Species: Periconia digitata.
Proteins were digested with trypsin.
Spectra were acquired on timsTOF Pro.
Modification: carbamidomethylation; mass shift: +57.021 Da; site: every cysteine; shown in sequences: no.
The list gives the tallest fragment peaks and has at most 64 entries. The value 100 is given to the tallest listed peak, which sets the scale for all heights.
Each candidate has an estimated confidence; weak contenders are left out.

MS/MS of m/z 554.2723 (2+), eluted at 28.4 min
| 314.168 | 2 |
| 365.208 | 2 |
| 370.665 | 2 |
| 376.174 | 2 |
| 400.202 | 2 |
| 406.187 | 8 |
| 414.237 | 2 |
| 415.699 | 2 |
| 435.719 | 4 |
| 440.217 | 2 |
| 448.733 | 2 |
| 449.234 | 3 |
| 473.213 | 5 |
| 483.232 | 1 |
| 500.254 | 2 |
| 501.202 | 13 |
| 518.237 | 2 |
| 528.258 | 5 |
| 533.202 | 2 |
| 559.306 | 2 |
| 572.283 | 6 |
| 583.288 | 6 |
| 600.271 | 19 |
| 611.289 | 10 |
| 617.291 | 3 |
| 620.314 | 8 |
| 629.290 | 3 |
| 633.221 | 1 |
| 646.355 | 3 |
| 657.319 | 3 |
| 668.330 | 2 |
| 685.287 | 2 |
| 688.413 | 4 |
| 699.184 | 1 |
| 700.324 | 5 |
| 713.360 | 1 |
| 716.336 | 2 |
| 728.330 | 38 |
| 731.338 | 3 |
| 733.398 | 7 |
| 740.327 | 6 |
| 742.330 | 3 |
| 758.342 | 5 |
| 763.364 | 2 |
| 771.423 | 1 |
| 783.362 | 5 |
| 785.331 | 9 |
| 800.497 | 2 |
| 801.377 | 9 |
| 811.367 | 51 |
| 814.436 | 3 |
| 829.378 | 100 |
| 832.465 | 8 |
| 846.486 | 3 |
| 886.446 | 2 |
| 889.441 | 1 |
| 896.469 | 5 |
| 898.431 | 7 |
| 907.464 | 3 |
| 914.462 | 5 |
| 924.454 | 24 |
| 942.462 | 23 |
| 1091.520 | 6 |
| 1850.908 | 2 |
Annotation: b7-H2O++ 406.187, a4+ 473.213, b4+ 501.202, b5+ 600.271, b6+ 728.330, a7+ 801.377, b7-H2O+ 811.367, b7+ 829.378, y7-H2O+ 889.441, y7+ 907.464, a8+ 914.462, b8-H2O+ 924.454, b8+ 942.462
Matches:
1. AEYHVQTIF	0.99
PTMs: none; Calculated monoisotopic mass: 1106.5397 Da; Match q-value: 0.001; Source protein: G protein alpha subunit AGA1 (PDIGIT_LOCUS14139, A0A9W4URE7); Residues: 100-108; Termini: one end was not made by the enzyme